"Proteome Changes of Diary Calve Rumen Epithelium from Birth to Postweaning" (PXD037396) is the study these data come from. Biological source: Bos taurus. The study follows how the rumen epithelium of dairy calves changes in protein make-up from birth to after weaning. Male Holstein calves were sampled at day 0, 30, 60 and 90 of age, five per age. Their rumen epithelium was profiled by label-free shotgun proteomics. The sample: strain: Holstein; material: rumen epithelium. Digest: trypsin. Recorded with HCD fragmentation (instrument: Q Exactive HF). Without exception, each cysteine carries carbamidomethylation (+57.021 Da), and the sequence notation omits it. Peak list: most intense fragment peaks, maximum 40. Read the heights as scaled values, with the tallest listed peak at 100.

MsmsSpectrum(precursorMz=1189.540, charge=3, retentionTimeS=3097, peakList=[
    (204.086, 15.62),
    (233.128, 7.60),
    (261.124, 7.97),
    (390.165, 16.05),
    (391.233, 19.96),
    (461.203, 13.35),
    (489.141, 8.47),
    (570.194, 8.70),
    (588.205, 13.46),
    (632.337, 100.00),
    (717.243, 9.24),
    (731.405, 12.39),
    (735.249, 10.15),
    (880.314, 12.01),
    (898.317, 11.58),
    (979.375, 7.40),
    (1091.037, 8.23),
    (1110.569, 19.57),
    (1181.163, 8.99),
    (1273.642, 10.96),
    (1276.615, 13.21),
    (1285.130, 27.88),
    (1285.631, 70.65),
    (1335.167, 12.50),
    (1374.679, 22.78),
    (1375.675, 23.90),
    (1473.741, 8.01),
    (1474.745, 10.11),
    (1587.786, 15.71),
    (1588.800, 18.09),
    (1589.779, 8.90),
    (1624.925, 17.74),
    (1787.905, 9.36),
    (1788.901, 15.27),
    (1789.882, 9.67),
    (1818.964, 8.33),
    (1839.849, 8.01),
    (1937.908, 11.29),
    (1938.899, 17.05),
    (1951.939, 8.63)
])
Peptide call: DGSCSVEYVPYEAGTYSLN(deam)VTYGGHQVPGSPFK
P(correct): 0.55
Measured neutral mass: 3565.598 Da
Identified fragments: {"y3": 391.233, "y6": 632.337, "y7": 731.405, "y11": 1110.569, "y12": 1273.642, "y13": 1374.679, "y14": 1473.741, "y15": 1588.800, "y17": 1788.901, "y18": 1951.939, "y21++": 1091.037, "y24++": 1285.631, "y25++": 1335.167, "b7": 735.249, "b8": 898.317, "y24-H2O++": 1276.615, "b5-H2O": 489.141, "b6-H2O": 588.205, "b7-H2O": 717.243, "b8-H2O": 880.314, "b9-H2O": 979.375, "PY-CO internal": 233.128, "PY internal": 261.124, "PYE internal": 390.165, "PYEA internal": 461.203, "y13 isotope": 1375.675, "y14 isotope": 1474.745}